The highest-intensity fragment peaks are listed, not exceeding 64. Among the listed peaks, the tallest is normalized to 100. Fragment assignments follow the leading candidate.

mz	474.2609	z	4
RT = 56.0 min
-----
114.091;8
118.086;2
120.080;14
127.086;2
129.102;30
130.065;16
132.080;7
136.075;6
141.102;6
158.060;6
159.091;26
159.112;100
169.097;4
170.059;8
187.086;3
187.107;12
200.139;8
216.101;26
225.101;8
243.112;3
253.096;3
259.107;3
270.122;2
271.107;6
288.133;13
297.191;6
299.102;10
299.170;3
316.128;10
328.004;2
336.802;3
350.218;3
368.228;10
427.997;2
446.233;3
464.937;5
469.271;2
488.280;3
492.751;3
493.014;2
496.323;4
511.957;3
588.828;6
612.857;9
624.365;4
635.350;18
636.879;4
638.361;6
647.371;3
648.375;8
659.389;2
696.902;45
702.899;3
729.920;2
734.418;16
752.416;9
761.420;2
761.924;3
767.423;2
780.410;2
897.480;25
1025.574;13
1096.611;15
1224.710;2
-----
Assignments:
* 118.086 = y1
* 488.280 = y4
* 635.350 = y5
* 734.418 = y6
* 897.480 = y7
* 1025.574 = y8
* 1096.611 = y9
* 1224.710 = y10
* 612.857 = y10²⁺
* 648.375 = y11²⁺
* 696.902 = y12²⁺
* 464.937 = y12³⁺
* 761.420 = y13²⁺
* 187.107 = b2
* 752.416 = y13-H2O²⁺
* 169.097 = b2-H2O
* 159.112 = a2
* 200.139 = internal AK
* 288.133 = internal WE-CO
* 297.191 = internal PAK
* 316.128 = internal WE
* 368.228 = internal PAKA
* 496.323 = internal PAKAK
* 659.389 = internal PAKAKY
* 120.080 = imm. F
* 136.075 = imm. Y
* 159.091 = imm. W
* 761.924 = y13²⁺+i
Proposed sequence: SVWEPAKAKYVFRDVV - secure, 99%
Formula: C90H136N22O23
Calculated mass: 1893.0149 Da
Cleavages seen: 12 of 15
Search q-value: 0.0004
Measured neutral mass: 1893.014 Da
Order taken from the database: S1-V2, R13-V15

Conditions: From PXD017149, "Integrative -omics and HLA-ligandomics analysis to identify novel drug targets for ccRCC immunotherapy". The sample was taken from Homo sapiens. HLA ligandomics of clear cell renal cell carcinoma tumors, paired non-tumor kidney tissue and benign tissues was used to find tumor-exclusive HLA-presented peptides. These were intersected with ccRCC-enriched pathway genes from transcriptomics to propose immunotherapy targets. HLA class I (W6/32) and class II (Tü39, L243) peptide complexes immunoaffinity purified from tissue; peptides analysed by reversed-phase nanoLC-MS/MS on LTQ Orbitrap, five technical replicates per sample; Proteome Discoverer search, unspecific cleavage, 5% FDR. Experimental condition: material: tumor tissue; clinical group: clear cell renal cell carcinoma; extract: HLA class II peptides (Tü39 and L243 immunoprecipitation). No protease digestion was performed before the peptides were measured. Mass spectrometer LTQ Orbitrap, fragmentation HCD.